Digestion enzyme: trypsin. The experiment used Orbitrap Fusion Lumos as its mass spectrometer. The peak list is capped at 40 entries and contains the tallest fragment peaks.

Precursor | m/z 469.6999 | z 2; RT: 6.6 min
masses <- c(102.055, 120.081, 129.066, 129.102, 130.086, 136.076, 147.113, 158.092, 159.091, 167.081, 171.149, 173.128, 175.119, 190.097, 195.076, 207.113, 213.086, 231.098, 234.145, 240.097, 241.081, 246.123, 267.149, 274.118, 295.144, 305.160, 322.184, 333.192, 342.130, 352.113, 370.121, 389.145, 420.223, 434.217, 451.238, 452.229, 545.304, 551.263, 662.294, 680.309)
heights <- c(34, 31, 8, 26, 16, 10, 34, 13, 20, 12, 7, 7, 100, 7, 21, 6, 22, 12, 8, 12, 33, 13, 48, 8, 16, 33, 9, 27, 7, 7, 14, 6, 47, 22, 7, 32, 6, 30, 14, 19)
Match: EEEMSWK, secure, 99%
Mods: none | Cleavages seen: 5 of 6 | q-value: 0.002 | Precursor neutral mass: 937.385 Da
Annotated peaks: 420.22 [y3]; 147.11 [y1]; 102.06 [a1]; 241.08 [b2-18]; 551.26 [y4]; 333.19 [y2]; 129.10 [y1-18]; 159.09 [imm W]; 680.31 [y5]; 130.09 [y1-17]; 662.29 [y5-18]; 370.12 [b3-18]; 231.10 [a2]